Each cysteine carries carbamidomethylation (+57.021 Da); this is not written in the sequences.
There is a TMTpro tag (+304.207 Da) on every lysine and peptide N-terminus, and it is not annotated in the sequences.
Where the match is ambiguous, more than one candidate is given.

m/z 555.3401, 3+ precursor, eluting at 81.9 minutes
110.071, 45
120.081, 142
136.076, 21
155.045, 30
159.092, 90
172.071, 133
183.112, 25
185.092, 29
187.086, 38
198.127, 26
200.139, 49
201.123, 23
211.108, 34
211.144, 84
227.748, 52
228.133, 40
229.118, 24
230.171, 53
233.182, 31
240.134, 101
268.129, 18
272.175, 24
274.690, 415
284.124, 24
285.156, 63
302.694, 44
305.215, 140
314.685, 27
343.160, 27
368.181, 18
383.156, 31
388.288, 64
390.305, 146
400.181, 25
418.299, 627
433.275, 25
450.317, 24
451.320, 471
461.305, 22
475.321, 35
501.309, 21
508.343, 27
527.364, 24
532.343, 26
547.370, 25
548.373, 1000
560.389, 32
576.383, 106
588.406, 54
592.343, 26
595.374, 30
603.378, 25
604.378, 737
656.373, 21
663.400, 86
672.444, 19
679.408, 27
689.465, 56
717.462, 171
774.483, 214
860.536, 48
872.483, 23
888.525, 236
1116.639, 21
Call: LWIGNLDPK (firm)
Modifications: only the fixed ones | Chemical formula: C66[13C]14H128N14[15N]4O19 | Bond coverage: 8 of 8 | Source protein: Probable RNA-binding protein 18 (RBM18, Q96H35) | Position in protein: 27-35 | Observed mass: 1662.998 Da
Peak annotations:
Imm-W 159.092
internal GN 172.071
internal NL-28 200.139
internal LD-28 201.123
internal NL 228.133
internal LD 229.118
y2^2 274.690
internal IGN 285.156
intact tag 305.215
internal NLD 343.160
a1 390.305
internal GNLD 400.181
b1 418.299
y1 451.320
y2 548.373
a2 576.383
b2 604.378
y3 663.400
a3 689.465
b3 717.462
b4 774.483
a5 860.536
b5 888.525
b7 1116.639

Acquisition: Sample from Homo sapiens. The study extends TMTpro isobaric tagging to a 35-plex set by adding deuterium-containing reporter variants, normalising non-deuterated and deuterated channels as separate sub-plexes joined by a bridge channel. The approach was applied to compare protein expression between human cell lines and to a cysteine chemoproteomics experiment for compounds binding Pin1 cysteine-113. The sample: material: cells. Digestion enzyme: trypsin. Fragmentation was done with HCD.